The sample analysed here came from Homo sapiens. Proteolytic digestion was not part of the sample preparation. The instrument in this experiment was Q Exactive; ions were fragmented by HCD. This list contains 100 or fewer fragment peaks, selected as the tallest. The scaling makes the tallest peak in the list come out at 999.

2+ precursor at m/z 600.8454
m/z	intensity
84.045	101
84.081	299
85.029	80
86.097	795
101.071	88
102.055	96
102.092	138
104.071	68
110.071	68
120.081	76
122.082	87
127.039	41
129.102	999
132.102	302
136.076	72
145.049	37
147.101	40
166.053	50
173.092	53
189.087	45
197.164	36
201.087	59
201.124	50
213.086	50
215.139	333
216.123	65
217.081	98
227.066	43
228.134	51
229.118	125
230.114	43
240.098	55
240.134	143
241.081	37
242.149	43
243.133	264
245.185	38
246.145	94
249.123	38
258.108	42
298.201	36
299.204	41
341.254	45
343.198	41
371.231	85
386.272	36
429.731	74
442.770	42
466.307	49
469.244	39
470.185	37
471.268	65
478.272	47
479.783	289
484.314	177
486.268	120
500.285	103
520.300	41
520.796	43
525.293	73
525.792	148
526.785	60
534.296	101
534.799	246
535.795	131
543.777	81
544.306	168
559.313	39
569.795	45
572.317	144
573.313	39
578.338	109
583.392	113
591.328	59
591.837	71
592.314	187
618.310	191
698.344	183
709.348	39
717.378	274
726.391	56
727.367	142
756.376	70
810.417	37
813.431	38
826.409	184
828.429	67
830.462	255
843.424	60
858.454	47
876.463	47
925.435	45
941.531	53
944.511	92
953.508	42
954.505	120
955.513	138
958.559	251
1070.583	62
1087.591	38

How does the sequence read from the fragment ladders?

With a charge of 2+, the precursor at m/z 600.8454 amounts to 1199.676 Da as a neutral molecule.

y ions, from the C-terminus, starting at water plus a proton (19.018):
y1 132.102: +113.084 = L/I
y2 246.145: +114.043 = N
y(n) 618.310: +372.165 = perhaps W + W
y(n) 717.378: +99.068 = V
y(n) 830.462: +113.084 = L/I
y(n) 958.559: +128.097 = K
y(n) 1087.591: +129.032 = E
The gap from the last y ion to the whole peptide (MH+) is 113.09, which corresponds to L/I

b ladder as read from the N-terminus, with a proton (1.007) as the base:
b2 243.133: +242.126 = a gap that fits E + L/I, or K + N (order open)
b3 371.231: +128.098 = K
b4 484.314: +113.083 = L/I

That gives LEKLV<372.165>NL; these steps do not settle the rest. L = Leu or Ile.

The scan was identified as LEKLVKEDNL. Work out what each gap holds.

372.165 Da is KED, whose residues add up to 372.164.
Its calculated mass is 1199.676 Da, and the precursor gives 1199.676.

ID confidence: very strong
Annotation:
* 84.045 = Imm-E-H2O
* 84.081 = Imm-K-NH3
* 86.097 = Imm-L/I
* 102.055 = Imm-E
* 132.102 = y1
* 215.139 = a2
* 228.134 = y2-H2O
* 229.118 = y2-NH3
* 243.133 = b2
* 246.145 = y2
* 341.254 = internal KLV
* 371.231 = b3
* 466.307 = b4-H2O
* 471.268 = y8-NH3^2
* 478.272 = b8^2
* 479.783 = y8^2
* 484.314 = b4
* 526.785 = b9-NH3^2
* 535.795 = y9-NH3^2
* 544.306 = y9^2
* 591.837 = p-H2O^2
* 618.310 = y5
* 717.378 = y6
* 813.431 = y7-NH3
* 830.462 = y7
* 941.531 = y8-NH3
* 958.559 = y8
* 1070.583 = y9-NH3
* 1087.591 = y9